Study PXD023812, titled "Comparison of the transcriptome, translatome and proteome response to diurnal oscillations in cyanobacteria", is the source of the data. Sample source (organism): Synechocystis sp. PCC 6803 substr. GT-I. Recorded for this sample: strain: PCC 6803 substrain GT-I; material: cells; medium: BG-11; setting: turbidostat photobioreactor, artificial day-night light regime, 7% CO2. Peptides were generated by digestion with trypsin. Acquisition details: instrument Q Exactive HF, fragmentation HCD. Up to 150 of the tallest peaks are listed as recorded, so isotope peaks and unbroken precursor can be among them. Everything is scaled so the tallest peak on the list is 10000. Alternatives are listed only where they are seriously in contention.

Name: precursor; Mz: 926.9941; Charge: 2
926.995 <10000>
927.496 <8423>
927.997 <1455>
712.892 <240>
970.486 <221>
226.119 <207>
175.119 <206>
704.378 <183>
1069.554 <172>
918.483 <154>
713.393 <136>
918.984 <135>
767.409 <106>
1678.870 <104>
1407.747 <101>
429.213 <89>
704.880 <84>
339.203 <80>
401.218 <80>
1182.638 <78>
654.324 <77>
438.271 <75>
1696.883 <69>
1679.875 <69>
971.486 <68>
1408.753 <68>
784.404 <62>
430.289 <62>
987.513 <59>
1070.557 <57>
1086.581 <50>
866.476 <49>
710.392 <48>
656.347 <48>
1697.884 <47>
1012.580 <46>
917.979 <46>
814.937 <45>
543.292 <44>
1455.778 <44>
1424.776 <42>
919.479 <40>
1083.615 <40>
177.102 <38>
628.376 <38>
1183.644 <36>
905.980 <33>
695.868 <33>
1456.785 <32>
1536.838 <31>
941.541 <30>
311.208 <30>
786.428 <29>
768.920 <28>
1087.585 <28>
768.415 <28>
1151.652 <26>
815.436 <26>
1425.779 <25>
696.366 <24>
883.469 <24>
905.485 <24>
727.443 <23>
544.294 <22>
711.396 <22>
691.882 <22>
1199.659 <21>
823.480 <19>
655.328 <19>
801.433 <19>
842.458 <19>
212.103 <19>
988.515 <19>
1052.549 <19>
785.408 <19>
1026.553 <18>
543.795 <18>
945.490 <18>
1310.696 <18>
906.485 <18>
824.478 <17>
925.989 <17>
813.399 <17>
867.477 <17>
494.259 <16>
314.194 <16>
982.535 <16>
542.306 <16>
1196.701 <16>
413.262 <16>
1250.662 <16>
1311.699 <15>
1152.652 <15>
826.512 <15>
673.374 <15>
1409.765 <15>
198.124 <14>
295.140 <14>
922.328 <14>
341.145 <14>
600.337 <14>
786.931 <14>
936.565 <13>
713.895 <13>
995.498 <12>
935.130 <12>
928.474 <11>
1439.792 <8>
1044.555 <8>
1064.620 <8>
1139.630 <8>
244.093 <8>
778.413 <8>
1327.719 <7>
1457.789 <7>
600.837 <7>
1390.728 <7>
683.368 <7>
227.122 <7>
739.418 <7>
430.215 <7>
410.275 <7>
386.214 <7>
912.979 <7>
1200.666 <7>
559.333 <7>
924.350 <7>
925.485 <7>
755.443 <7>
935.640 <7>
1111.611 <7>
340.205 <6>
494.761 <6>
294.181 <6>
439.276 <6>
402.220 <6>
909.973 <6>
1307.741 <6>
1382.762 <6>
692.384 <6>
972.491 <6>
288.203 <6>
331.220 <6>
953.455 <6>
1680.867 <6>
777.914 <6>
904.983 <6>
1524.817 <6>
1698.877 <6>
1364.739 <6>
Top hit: [-17.0265]-QLGFPQIVWQNEVRR
Certainty: confident
Alternative assignments: none close
Formula: C85H129N25O22
Calculated monoisotopic mass: 1851.9744 Da
Cleavages seen: 13 of 14
Source protein: Phycobilisome rod-core linker polypeptide CpcG (cpcG, P73093)
Species: Synechocystis sp.
Neutral mass: 1851.974 Da
Peaks accounted for:
y(1) 175.119
internal PQ-CO 198.124
internal PQ 226.119
internal PQ isotope 227.122
internal NE 244.093
y(2)-NH3 314.194
y(2) 331.220
internal PQI 339.203
internal PQI isotope 340.205
a(4) 401.218
a(4) isotope 402.220
y(3)-NH3 413.262
b(4) 429.213
b(4) isotope 430.215
y(3) 430.289
internal PQIV 438.271
internal PQIV isotope 439.276
y(7)^2 494.259
y(7)^2 isotope 494.761
y(4)-NH3 542.306
y(4) 559.333
y(9)^2 600.337
y(9)^2 isotope 600.837
b(6) 654.324
b(6) isotope 655.328
y(5)-NH3 656.347
y(5) 673.374
y(11)-NH3^2 704.378
y(11)-NH3^2 isotope 704.880
y(11)^2 712.892
y(11)^2 isotope 713.393
y(11)^2 2nd isotope 713.895
a(7) 739.418
b(7) 767.409
b(7) isotope 768.415
y(12)-NH3^2 777.914
y(12)-NH3^2 isotope 778.413
y(6)-NH3 784.404
y(6)-NH3 isotope 785.408
y(12)^2 786.428
y(12)^2 isotope 786.931
y(6) 801.433
y(13)^2 814.937
y(13)^2 isotope 815.436
b(8) 866.476
b(8) isotope 867.477
precursor-NH3^2 918.483
precursor-NH3^2 isotope 918.984
precursor-NH3^2 2nd isotope 919.479
precursor^2 926.995
precursor^2 isotope 927.496
precursor^2 2nd isotope 927.997
y(7)-NH3 970.486
y(7)-NH3 isotope 971.486
y(7)-NH3 2nd isotope 972.491
y(7) 987.513
y(7) isotope 988.515
b(9) 1052.549
y(8)-NH3 1069.554
y(8)-NH3 isotope 1070.557
y(8) 1086.581
y(8) isotope 1087.585
y(9)-NH3 1182.638
y(9)-NH3 isotope 1183.644
y(9) 1199.659
y(9) isotope 1200.666
y(10)-NH3 1310.696
y(10)-NH3 isotope 1311.699
y(10) 1327.719
y(11)-NH3 1407.747
y(11)-NH3 isotope 1408.753
y(11)-NH3 2nd isotope 1409.765
y(11) 1424.776
y(11) isotope 1425.779
b(14) 1678.870
b(14) isotope 1679.875
b(14) 2nd isotope 1680.867